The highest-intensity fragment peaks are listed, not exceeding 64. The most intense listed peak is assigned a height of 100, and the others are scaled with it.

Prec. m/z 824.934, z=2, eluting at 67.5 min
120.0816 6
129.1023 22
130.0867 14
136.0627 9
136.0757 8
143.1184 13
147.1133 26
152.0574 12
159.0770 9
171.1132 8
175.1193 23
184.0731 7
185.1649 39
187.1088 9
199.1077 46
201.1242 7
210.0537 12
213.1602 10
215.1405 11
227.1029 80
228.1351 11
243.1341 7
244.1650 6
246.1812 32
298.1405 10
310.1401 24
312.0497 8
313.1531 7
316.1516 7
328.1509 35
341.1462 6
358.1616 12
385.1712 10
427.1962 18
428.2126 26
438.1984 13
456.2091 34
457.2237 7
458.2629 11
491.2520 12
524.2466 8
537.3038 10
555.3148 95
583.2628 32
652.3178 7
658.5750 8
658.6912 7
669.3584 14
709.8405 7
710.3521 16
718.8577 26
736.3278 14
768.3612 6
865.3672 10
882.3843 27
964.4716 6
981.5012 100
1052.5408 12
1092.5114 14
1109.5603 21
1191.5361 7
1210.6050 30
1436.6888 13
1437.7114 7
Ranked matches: {"VIPETGAPSQNPPDVK": 0.99}
Molecular formula: C72H117N19O25
Calculated mass: 1647.8468 Da
Cleavages seen: 10 of 15
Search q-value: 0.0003
Source protein: 2-oxoglutarate dehydrogenase, mitochondrial (ogdh-1, O61199)
Location: 886-901
Measured neutral mass: 1647.853 Da
Annotated peaks: y1 147.1133 | y2 246.1812 | y4 458.2629 | y5 555.3148 | y6 669.3584 | y9 981.5012 | y9^2 491.2520 | y10 1052.5408 | y11 1109.5603 | y12 1210.6050 | y14^2 718.8577 | b2 213.1602 | y1-H2O 129.1023 | y1-NH3 130.0867 | y5-H2O 537.3038 | y9-NH3 964.4716 | a2 185.1649 | int TG 159.0770 | int PE-CO 199.1077 | int PE 227.1029 | int PPD 310.1401 | int PSQ 313.1531 | int PET 328.1509 | int PETG 385.1712 | int PSQN 427.1962 | int PETGA 456.2091 | int PSQNP 524.2466

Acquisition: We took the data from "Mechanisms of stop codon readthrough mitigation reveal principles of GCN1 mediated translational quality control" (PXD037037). Species in the dataset: Caenorhabditis elegans and Homo sapiens. Protease: trypsin. MS instrument: Q Exactive HF | fragmentation: HCD.